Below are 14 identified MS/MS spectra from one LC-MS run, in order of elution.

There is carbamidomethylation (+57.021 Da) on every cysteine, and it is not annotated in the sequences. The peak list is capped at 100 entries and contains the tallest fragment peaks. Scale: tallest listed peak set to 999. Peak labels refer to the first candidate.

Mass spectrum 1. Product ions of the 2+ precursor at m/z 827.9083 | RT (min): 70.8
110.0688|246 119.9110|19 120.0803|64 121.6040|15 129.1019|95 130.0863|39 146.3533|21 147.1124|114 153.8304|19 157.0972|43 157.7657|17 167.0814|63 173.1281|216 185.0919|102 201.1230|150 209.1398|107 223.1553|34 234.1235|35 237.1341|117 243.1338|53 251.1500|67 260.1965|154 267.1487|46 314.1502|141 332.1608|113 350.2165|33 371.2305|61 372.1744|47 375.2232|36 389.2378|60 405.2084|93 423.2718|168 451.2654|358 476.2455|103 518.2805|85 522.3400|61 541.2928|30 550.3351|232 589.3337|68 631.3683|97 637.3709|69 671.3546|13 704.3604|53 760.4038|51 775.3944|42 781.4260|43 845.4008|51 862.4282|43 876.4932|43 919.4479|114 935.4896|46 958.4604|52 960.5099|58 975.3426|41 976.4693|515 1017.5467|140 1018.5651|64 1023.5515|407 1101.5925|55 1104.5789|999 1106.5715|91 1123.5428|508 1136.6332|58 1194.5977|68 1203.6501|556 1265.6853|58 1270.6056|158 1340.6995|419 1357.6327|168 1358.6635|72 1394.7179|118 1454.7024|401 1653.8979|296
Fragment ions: y1 +K 147.1124, y4 +GSN 405.2084, y5 +A 476.2455, y6 +L 589.3337, y7 +D 704.3604, y8 +A 775.3944, y9 +S 862.4282, y10 +G 919.4479, y11 +G 976.4693, y12 +F 1123.5428, y13 +F 1270.6056, y14 +S 1357.6327, y15 +P 1454.7024, b2 +TV 201.1230, y1-H2O 129.1019, y1-NH3 130.0863, y9-NH3 845.4008, y11-H2O 958.4604, a2 173.1281, int. PSF-H2O 314.1502, int. PSF 332.1608, imm. F 120.0803
Call: TVPSFFGGSADLAGSNK 0.99
Modifications: none | Formula: C73H111N19O25 | Protein: Transketolase (tkt, P66962) | Taxon: Staphylococcus aureus | Precursor neutral mass: 1653.802 Da | Residues whose order the peaks leave open: T1-V2, G14-N16

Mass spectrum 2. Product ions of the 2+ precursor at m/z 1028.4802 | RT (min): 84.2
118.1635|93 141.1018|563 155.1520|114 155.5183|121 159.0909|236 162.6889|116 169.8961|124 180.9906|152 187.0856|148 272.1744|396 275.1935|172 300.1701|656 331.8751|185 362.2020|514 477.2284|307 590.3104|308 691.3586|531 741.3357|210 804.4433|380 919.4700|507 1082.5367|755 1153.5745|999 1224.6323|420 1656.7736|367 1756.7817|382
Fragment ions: y4 362.2020, y5 +D 477.2284, y6 +L 590.3104, y7 +T 691.3586, y8 +L 804.4433, y9 +D 919.4700, y10 +Y 1082.5367, y11 +A 1153.5745, y17 1756.7817, b2 +IW 300.1701, a2 272.1744, imm. W 159.0909
Call: IWTSDDNAAYDLTLDGSAK 0.99
Modifications: none | Formula: C89H134N22O34 | Precursor neutral mass: 2054.946 Da | Residues whose order the peaks leave open: I1-W2, T3-A8, G16-K19

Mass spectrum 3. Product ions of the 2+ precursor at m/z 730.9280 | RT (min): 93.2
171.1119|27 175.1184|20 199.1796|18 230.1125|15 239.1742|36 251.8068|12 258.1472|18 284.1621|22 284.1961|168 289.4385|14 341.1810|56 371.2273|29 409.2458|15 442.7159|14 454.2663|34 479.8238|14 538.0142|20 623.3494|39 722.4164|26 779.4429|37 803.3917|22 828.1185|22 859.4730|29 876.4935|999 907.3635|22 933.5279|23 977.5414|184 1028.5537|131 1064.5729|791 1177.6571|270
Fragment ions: y1 +R 175.1184, y5 623.3494, y6 +V 722.4164, y7 +G 779.4429, y8 +P 876.4935, y9 +T 977.5414, y10 +S 1064.5729, y11 +I 1177.6571, b2 +LG 171.1119, b3 +I 284.1961, y8-NH3 859.4730, int. GIIS 371.2273
Call: LGIISTPGVAYLTR 0.99
Modifications: none | Formula: C67H113N17O19 | Protein: Phosphoglucosamine mutase (glmM, P65704) | Taxon: Staphylococcus aureus | Precursor neutral mass: 1459.841 Da | Residues whose order the peaks leave open: L1-G2, A10-T13

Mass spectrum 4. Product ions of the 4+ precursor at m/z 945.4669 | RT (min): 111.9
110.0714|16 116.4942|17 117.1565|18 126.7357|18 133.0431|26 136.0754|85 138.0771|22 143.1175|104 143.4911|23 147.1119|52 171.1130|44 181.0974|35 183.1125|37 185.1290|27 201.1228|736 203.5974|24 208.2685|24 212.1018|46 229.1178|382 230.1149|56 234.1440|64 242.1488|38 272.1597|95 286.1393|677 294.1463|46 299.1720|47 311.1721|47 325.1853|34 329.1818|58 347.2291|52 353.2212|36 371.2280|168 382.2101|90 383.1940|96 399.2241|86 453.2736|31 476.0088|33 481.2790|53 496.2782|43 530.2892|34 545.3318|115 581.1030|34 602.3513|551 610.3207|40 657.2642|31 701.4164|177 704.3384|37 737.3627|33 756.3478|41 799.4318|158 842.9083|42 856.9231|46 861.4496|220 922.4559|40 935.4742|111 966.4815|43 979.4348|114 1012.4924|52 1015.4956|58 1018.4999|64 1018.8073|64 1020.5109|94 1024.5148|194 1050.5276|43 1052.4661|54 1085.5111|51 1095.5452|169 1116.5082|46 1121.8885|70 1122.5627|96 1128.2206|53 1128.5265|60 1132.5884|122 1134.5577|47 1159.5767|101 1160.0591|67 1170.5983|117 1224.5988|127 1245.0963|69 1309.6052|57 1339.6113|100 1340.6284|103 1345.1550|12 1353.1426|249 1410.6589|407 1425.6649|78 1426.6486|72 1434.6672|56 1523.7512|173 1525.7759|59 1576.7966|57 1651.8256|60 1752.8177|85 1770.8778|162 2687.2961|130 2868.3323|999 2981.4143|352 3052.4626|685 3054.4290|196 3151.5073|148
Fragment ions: y1 +K 147.1119, y2 +S 234.1440, y3 +L 347.2291, y5 +PT 545.3318, y6 +G 602.3513, y7 +V 701.4164, y8 +C 861.4496, y9 +Y 1024.5148, y10 +A 1095.5452, y11 +E 1224.5988, y12 +D 1339.6113, y13 +A 1410.6589, y14 +I 1523.7512, y15 +Q 1651.8256, y16 +T 1752.8177, y23²⁺ 1245.0963, y24²⁺ +E 1309.6052, y25²⁺ +S 1353.1426, y26 +Y 2868.3323, y26²⁺ 1434.6672, y27 +I 2981.4143, y28 +A 3052.4626, y29 +V 3151.5073, b2 +DL 229.1178, b3 +G 286.1393, b4 +I 399.2241, y25-H2O 2687.2961, y26-H2O²⁺ 1425.6649, b6-H2O 610.3207, a2 201.1228, a4 371.2280, int. LG-CO 143.1175, int. LG 171.1130, int. AI 185.1290, int. QT-H2O 212.1018, int. QT 230.1149, int. IQ 242.1488, int. TVA 272.1597, int. GIQ 299.1720, int. QTV-H2O 311.1721, int. QTV 329.1818, imm. H 110.0714, imm. C(cam) 133.0431, imm. Y 136.0754
Call: DLGIQTVAIYSEGDKDALHTQIADEAYCVGPTLSK 0.99
Modifications: only the fixed ones | Formula: C164H260N42O58S | Precursor neutral mass: 3777.838 Da | Residues whose order the peaks leave open: D1-L2, Q5-T6, G13-H19, P31-T32

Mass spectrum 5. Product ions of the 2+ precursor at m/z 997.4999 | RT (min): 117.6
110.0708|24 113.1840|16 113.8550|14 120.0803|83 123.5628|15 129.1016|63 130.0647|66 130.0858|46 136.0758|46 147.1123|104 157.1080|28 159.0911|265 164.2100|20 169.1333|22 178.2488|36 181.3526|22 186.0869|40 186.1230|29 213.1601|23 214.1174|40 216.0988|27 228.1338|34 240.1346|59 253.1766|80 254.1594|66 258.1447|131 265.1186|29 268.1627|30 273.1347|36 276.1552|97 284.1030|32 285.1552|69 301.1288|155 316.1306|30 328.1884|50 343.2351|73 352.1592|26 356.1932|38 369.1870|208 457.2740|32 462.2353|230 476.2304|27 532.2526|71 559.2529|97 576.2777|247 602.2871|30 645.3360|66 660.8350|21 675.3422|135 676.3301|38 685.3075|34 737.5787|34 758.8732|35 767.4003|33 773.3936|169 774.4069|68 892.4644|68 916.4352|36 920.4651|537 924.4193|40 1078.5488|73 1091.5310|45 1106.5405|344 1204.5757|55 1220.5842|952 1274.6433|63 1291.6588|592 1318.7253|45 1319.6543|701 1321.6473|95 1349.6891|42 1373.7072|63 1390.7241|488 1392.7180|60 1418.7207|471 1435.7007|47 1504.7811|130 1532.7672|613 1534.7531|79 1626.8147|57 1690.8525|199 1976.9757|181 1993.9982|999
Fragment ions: y1 +K 147.1123, y2 +E 276.1552, y3 +W 462.2353, y4 +N 576.2777, y5 +V 675.3422, y6 +V 774.4069, b2 +RP 254.1594, b3 +D 369.1870, b4 +Y 532.2526, b5 +I 645.3360, b7 +GA 773.3936, b8 +F 920.4651, b9 +W 1106.5405, b10 +N 1220.5842, b11 +V 1319.6543, b12 +V 1418.7207, b13 +N 1532.7672, y1-H2O 129.1016, y1-NH3 130.0858, y2-H2O 258.1447, y4-NH3 559.2529, y9-NH3 1204.5757, y10-H2O 1274.6433, b3-NH3 352.1592, b10-NH3²⁺ 602.2871, a8 892.4644, a9 1078.5488, a11 1291.6588, a12 1390.7241, parent 1993.9982, int. NV-CO 186.1230, int. NV 214.1174, int. WN-CO 273.1347, int. WN 301.1288, int. WE 316.1306, imm. F 120.0803, imm. Y 136.0758, imm. W 159.0911
Call: RPDYIGAFWNVVNWEK 0.99
Modifications: none | Formula: C95H132N24O24 | Protein: Superoxide dismutase [Mn/Fe] 1 (sodA, P0A0J1) | Taxon: Staphylococcus aureus | Precursor neutral mass: 1992.985 Da | Residues whose order the peaks leave open: R1-P2, G6-A7

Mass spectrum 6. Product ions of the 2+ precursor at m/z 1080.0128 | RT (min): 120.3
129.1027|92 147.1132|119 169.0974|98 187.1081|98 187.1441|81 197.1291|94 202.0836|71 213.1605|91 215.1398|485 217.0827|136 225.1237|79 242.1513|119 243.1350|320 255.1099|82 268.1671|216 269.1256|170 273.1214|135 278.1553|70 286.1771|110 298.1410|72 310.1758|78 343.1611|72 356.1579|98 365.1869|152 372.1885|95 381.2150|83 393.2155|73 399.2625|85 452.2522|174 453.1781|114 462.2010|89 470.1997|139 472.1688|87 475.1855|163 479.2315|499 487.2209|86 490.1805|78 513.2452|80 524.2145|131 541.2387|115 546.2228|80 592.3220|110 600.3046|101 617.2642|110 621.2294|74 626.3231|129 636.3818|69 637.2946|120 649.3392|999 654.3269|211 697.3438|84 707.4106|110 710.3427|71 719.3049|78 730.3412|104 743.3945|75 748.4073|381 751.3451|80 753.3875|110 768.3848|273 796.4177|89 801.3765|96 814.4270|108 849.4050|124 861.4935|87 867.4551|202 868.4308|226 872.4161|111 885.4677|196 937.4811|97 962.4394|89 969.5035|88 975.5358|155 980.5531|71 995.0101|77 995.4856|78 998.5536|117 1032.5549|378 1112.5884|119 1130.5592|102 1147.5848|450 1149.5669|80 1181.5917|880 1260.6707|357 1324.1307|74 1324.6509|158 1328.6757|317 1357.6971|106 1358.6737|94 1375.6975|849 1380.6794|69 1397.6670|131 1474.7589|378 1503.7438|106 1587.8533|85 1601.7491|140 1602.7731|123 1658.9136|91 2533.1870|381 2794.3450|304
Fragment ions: y1 +K 147.1132, y2 +Y 310.1758, y3 +A 381.2150, y4 +A 452.2522, y6 +AL 636.3818, y7 +A 707.4106, y9 +FD 969.5035, y11 +PD 1181.5917, y12 +F 1328.6757, y15 +GTD 1601.7491, y15²⁺ 801.3765, b2 +EI 243.1350, y1-H2O 129.1027, b2-H2O 225.1237, a2 215.1398
Call: EIVSEGTDFPDFDAALAAYK 0.99
Modifications: none | Formula: C98H143N21O34 | Protein: Thiol peroxidase (tpx, P66954) | Taxon: Staphylococcus aureus | Precursor neutral mass: 2158.011 Da | Residues whose order the peaks leave open: E1-I2, V3-E5, G6-D8, P10-D11, F12-D13, A15-L16

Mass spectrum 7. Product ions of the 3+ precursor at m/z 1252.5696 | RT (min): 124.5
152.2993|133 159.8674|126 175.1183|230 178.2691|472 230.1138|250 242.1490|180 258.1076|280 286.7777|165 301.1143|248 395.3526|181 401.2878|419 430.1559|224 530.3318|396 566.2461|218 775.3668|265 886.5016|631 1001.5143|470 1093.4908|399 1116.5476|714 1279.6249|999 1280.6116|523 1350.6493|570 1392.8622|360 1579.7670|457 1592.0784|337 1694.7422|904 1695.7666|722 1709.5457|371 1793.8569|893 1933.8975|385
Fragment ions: y1 +R 175.1183, y3 +II 401.2878, y4 +E 530.3318, y7 +NEI 886.5016, y8 +D 1001.5143, y9 +D 1116.5476, y10 +Y 1279.6249, y11 +A 1350.6493, y14 +DND 1694.7422, b3 +GDQ 301.1143, b4 +E 430.1559, b7 +VFV 775.3668, int. TQ 230.1138, int. LQ 242.1490, int. QE 258.1076
Call: GDQEVFVAELQEMQETQVDNDAYDDNEIEIIR 0.90
Modifications: none | Formula: C158H243N41O63S | Protein: Ribosome hibernation promotion factor (hpf, Q99VM3) | Taxon: Staphylococcus aureus | Precursor neutral mass: 3754.687 Da | Residues whose order the peaks leave open: G1-Q3, V5-V7, A8-V18, D19-D21, N26-I28

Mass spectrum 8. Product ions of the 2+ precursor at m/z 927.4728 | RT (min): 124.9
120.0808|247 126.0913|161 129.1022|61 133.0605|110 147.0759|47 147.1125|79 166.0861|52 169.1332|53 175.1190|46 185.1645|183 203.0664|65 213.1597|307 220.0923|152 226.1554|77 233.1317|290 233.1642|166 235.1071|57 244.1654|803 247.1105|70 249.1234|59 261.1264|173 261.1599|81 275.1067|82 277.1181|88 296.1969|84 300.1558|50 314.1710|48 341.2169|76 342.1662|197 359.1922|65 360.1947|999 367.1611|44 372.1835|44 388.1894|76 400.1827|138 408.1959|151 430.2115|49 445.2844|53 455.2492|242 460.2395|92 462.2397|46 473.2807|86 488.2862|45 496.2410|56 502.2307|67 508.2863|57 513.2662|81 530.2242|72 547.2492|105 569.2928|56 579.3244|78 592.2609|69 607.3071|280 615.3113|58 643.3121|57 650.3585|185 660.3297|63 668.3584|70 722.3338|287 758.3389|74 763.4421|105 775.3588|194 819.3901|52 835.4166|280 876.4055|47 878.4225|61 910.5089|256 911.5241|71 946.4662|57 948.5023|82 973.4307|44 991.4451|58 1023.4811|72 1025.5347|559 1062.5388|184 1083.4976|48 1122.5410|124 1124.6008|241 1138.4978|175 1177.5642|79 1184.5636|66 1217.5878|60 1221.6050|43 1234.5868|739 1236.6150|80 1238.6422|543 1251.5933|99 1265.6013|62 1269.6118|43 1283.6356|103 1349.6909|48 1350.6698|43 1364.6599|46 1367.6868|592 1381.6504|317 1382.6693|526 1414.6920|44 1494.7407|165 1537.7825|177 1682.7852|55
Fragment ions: y1 +K 147.1125, y2 +P 244.1654, y3 +D 359.1922, y4 +T 460.2395, y5 +F 607.3071, y6 +D 722.3338, y7 +L 835.4166, y8 +L 948.5023, y9 +N 1062.5388, y10 +D 1177.5642, y11 +G 1234.5868, y12 +F 1381.6504, y13 +L 1494.7407, b2 +LV 213.1597, b3 +M[Oxidation] 360.1947, b4 +L 473.2807, y1-H2O 129.1022, y2-H2O 226.1554, y3-NH3 342.1662, b3-CH4SO 296.1969, a2 185.1645, a4 445.2844, int. NLL 341.2169, int. GDNL 400.1827, int. M[Oxidation]LF 408.1959, imm. F 120.0808
Call: LVM[Oxidation]LFGDNLLDFTDPK 0.99
Modifications: oxidation on M3 | Formula: C85H132N18O26S | Precursor neutral mass: 1852.931 Da | Residues whose order the peaks leave open: L1-V2

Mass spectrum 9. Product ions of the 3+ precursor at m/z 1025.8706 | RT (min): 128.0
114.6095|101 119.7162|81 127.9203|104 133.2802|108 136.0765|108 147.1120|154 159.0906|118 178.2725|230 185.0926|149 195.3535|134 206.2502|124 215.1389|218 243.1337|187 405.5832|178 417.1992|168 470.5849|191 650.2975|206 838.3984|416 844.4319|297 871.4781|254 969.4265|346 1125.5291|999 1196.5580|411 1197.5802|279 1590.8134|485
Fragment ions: y1 +K 147.1120, y8 838.3984, y9 +M 969.4265, y11 +GV 1125.5291, y12 +A 1196.5580, y16 1590.8134, b2 +EL 243.1337, b8 871.4781, a2 215.1389, int. LTSD 417.1992
Call: ELLTSDIVITNGQTPIALAGVMGGDFSEVK 0.90
Modifications: none | Formula: C135H223N33O46S | Precursor neutral mass: 3074.590 Da | Residues whose order the peaks leave open: E1-L2, L3-V8, I9-T14, P15-L18, G20-V21, G23-V29

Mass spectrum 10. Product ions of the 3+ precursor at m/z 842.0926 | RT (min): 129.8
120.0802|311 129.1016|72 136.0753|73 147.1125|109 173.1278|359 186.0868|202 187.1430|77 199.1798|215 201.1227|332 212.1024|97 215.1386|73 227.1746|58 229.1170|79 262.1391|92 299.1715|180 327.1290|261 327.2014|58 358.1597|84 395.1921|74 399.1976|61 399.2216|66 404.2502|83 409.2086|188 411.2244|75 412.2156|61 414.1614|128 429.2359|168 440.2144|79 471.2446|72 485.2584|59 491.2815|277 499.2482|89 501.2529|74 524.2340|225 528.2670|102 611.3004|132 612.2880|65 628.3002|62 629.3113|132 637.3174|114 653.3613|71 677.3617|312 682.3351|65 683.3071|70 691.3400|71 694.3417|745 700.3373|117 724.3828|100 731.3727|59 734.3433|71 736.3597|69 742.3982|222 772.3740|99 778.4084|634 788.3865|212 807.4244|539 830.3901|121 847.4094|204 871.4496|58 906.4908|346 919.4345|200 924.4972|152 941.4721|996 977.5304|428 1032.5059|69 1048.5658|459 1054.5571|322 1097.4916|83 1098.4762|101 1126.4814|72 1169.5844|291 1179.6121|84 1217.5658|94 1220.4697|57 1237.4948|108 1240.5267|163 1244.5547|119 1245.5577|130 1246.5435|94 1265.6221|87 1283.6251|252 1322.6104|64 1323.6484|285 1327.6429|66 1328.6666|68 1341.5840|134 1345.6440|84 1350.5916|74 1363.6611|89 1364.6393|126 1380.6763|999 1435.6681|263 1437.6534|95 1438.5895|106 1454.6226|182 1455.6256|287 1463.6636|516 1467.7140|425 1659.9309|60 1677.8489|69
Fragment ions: y1 +K 147.1125, y2 +D 262.1391, y3 +F 409.2086, y4 +D 524.2340, y5 +L 637.3174, y6 +G 694.3417, y7 +L 807.4244, y8 +V 906.4908, y9 +A 977.5304, y10 +A 1048.5658, y11 +M 1179.6121, y13 +GS 1323.6484, y17 1677.8489, b2 +GQ 186.0868, b3 +L 299.1715, b5 +MA 501.2529, b6 +Q 629.3113, b7 +A 700.3373, b8 +F 847.4094, b14 1345.6440, y1-H2O 129.1016, y15-H2O²⁺ 731.3727, b6-H2O 611.3004, b6-NH3 612.2880, b7-H2O 682.3351, b7-NH3 683.3071, b8-NH3 830.3901, b14-H2O 1327.6429, int. LGLD 399.2216, int. PTGVG 412.2156, int. PTGVGS 499.2482, imm. F 120.0802
Call: GQLMAQAFPTGVGSMAAVLGLDFDK 0.98
Modifications: none | Formula: C112H178N28O34S2 | Precursor neutral mass: 2523.256 Da | Residues whose order the peaks leave open: G1-Q2, M4-A5, P9-V12, G13-S14
Probable second peptide in the scan: SLLDIEAVTLSPNDLYTWSSGIK, 3+, precursor 841.44. Ions: b2 201.1227, y4 404.2502, b4 429.2359, y5 491.2815, y6 677.3617, b7 742.3982, y7 778.4084, y8 941.4721, y9 1054.5571, y10 1169.5844, y11 1283.6251, y12 1380.6763, y13 1467.7140

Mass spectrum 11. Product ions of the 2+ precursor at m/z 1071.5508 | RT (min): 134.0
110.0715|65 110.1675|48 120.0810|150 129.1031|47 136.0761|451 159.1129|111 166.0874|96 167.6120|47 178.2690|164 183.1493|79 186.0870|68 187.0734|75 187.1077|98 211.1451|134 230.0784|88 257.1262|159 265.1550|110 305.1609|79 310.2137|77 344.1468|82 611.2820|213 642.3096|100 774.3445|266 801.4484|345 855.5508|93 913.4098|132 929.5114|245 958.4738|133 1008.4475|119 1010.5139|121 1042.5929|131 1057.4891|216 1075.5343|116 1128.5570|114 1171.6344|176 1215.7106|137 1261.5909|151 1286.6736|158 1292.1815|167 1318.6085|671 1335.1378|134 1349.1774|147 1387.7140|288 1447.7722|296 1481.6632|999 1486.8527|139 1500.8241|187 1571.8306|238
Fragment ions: y7 801.4484, y9 +GA 929.5114, y10 +L 1042.5929, y11 +E 1171.6344, y12 +D 1286.6736, y13 +T 1387.7140, y15 +AI 1571.8306, b3 +DDI 344.1468, b6 +VQA 642.3096
Call: DDIVQAITDELGAPLSLSER 0.90
Modifications: none | Formula: C91H152N24O35 | Protein: Putative aldehyde dehydrogenase (SAV2122, Q99SD6) | Taxon: Staphylococcus aureus | Precursor neutral mass: 2141.087 Da | Residues whose order the peaks leave open: D1-I3, V4-Q5, G12-A13, P14-R20

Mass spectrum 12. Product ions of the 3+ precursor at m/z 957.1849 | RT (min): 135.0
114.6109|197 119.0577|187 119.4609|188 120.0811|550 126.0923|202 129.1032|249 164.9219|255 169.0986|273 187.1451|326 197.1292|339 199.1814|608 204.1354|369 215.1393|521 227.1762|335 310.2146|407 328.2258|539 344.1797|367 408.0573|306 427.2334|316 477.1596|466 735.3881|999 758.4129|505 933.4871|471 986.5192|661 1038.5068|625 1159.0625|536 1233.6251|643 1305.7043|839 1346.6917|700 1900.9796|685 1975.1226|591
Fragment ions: y6 735.3881, y10 1233.6251, y11 +L 1346.6917, y17 1900.9796, y18²⁺ +A 986.5192, b2 +IL 227.1762, b3 +T 328.2258, y1-H2O 129.1032, b3-H2O 310.2146, a2 199.1814, int. AP 169.0986, int. LT-CO 187.1451, int. VP 197.1292, int. LT 215.1393, imm. F 120.0811
Call: ILTIEASGIAPAIMAALHFDVPCLFAK 0.90
Modifications: only the fixed ones | Formula: C133H213N31O35S2 | Protein: Xanthine phosphoribosyltransferase (xpt, Q99WJ1) | Taxon: Staphylococcus aureus | Precursor neutral mass: 2868.533 Da | Residues whose order the peaks leave open: I4-I9, P11-A16, H18-V21, P22-K27

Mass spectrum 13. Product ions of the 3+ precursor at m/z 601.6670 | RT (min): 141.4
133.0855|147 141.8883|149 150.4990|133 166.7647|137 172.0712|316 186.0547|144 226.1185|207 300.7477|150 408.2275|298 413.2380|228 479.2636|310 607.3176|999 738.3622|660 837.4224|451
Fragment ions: y3 +FNK 408.2275, y4 +A 479.2636, y6 +GA 607.3176, y7 +M 738.3622, y8 +V 837.4224, b2 +GN 172.0712, int. LDLA 413.2380
Call: GNVLDLAIAVVMGAAFNK 0.90
Modifications: none | Formula: C81H135N21O23S | Protein: Large-conductance mechanosensitive channel (mscL, P68803) | Taxon: Staphylococcus aureus | Precursor neutral mass: 1801.979 Da | Residues whose order the peaks leave open: G1-N2, V3-V10, G13-A14, F16-K18

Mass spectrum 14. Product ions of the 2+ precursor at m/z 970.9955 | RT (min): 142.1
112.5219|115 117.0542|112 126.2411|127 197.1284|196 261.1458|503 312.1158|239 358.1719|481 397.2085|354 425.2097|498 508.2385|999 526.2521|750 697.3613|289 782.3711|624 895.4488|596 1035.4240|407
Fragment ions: y2 +LE 261.1458, b3 +[Gln->pyro-Glu]-QAE 312.1158, b4 +I 425.2097, b5 +T 526.2521, b7 +QQ 782.3711, b8 +I 895.4488, b5-H2O 508.2385, a4 397.2085, int. TQQ 358.1719
Call: [Gln->pyro-Glu]-QAEITQQITEIVGGSAALE 0.90
Modifications: cyclisation to pyroglutamate on the N-terminus | Formula: C83H137N21O32 | Protein: ATP synthase gamma chain (atpG, Q99SF4) | Taxon: Staphylococcus aureus | Precursor neutral mass: 1939.976 Da | Residues whose order the peaks leave open: Q1-E3, T9-A17, L18-E19

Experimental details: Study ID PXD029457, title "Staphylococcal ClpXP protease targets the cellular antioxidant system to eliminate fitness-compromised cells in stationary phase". Sample from Staphylococcus aureus. The digesting enzyme was trypsin. Data were collected on Orbitrap Fusion Lumos.